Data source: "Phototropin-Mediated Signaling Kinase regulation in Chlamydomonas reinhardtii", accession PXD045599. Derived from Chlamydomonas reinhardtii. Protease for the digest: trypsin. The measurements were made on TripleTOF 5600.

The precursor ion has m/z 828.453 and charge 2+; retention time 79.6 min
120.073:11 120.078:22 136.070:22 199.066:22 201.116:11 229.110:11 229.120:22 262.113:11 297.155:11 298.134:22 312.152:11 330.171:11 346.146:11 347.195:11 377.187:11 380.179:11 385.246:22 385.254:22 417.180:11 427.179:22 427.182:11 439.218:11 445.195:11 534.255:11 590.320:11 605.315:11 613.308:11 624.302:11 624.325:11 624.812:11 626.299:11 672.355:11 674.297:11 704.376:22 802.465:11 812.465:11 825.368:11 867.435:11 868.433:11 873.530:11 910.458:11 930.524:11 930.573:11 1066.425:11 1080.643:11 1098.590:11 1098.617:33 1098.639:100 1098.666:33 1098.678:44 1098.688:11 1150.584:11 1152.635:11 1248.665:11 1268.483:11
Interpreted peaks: {"y6": 590.320, "y8": 802.465, "y9": 873.530, "y10": 930.524, "y12": 1098.617, "b2": 229.120, "b4": 445.195, "y7-NH3": 672.355, "b3-H2O": 298.134, "b4-H2O": 427.182}
Top hit: DLSELPAGAIVGSASLR (prob. 0.90)
Molecular formula: C71H122N20O25
Monoisotopic mass: 1654.8890 Da
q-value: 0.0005
Measured neutral mass: 1654.891 Da
Order not fixed by the main ion series: D1-L2, S3-E4, P6-A7, I10-V11, G12-R17